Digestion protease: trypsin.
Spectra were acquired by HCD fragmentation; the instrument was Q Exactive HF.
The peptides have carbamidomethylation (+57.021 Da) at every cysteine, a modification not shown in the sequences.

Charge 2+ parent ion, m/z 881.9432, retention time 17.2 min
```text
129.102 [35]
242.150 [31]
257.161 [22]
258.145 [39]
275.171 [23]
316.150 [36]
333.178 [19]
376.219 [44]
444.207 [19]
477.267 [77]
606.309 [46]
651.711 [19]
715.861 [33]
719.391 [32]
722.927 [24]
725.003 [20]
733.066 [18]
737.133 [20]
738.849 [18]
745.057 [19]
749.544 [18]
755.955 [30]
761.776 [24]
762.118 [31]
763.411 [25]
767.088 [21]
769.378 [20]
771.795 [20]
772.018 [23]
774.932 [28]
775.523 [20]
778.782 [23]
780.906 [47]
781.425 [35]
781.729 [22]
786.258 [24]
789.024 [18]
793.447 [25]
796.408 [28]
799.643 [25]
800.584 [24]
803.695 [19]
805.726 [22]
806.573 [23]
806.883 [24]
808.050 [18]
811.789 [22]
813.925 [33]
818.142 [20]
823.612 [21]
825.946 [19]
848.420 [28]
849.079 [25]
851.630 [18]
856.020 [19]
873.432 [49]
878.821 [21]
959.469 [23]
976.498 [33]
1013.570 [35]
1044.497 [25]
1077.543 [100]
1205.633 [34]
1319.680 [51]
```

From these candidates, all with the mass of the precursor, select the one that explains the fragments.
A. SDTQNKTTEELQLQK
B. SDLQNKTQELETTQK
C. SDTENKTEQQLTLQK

Best fit: B
Per candidate, the matched b and y ions number 2 for A, 13 for B and 2 for C.

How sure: 99%
Ion assignments:
129.102  y1-H2O
242.150  LQ internal
257.161  y2-H2O
258.145  y2-NH3
275.171  y2
316.150  b3
376.219  y3
444.207  b4
477.267  y4
606.309  y5
715.861  y12-NH3^2
719.391  y6
769.378  b7-H2O
780.906  y13^2
873.432  precursor-NH3^2
959.469  y8-NH3
976.498  y8
1044.497  b9
1077.543  y9
1205.633  y10
1319.680  y11